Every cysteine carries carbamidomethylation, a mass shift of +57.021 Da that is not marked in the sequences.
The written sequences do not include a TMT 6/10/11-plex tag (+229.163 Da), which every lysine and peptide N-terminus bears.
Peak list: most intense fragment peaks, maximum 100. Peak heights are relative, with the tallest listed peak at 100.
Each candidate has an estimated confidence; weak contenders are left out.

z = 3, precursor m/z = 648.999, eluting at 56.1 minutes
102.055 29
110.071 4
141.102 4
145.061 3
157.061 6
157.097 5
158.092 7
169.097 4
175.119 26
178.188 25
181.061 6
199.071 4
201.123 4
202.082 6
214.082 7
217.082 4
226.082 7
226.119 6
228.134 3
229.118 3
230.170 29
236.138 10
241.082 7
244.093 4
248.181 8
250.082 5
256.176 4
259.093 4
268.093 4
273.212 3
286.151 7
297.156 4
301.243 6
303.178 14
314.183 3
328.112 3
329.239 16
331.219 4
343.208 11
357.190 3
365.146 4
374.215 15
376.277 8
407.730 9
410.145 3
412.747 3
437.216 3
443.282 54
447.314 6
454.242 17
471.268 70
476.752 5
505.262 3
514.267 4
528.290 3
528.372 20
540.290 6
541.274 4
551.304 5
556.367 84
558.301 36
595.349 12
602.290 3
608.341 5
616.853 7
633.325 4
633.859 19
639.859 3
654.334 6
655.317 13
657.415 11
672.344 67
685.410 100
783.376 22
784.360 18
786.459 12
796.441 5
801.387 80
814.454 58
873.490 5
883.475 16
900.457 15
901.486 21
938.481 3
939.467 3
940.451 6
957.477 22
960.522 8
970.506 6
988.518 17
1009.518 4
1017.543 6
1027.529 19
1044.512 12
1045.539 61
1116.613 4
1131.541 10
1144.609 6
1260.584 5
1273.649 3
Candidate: VNLEESSGVENSPAGAR (prob. 0.99)
Modified residues: only the fixed ones
Matched intensity: 85%
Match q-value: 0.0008
Taxon: Homo sapiens
Measured neutral mass: 1943.975 Da
Fragment matches: 175.119 y1 | 303.178 y3 | 374.215 y4 | 471.268 y5 | 236.138 y5(2+) | 558.301 y6 | 672.344 y7 | 801.387 y8 | 900.457 y9 | 957.477 y10 | 1044.512 y11 | 1131.541 y12 | 1260.584 y13 | 329.239 b1 | 443.282 b2 | 556.367 b3 | 685.410 b4 | 814.454 b5 | 901.486 b6 | 988.518 b7 | 1045.539 b8 | 1144.609 b9 | 1273.649 b10 | 158.092 y1-NH3 | 286.151 y3-NH3 | 357.190 y4-NH3 | 454.242 y5-NH3 | 540.290 y6-H2O | 541.274 y6-NH3 | 654.334 y7-H2O | 655.317 y7-NH3 | 783.376 y8-H2O | 784.360 y8-NH3 | 939.467 y10-H2O | 940.451 y10-NH3 | 796.441 b5-H2O | 883.475 b6-H2O | 970.506 b7-H2O | 1027.529 b8-H2O | 301.243 a1 | 528.372 a3 | 657.415 a4 | 786.459 a5 | 873.490 a6 | 960.522 a7 | 1017.543 a8 | 1116.613 a9 | 141.102 PA-CO internal | 145.061 SG internal | 157.097 GV internal | 169.097 PA internal | 199.071 ES-H2O internal | 201.123 VE-CO internal | 202.082 NS internal | 217.082 ES internal | 226.082 EN-H2O internal | 226.119 PAG internal | 228.134 NL internal | 229.118 VE internal | 241.082 EE-H2O internal | 244.093 EN internal | 259.093 EE internal | 297.156 PAGA internal | 102.055 immonium E | 230.170 intact tag

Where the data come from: The sample originates from Homo sapiens. The sample was digested using trypsin. Mass spectrometer: Q Exactive. Fragmentation method: HCD.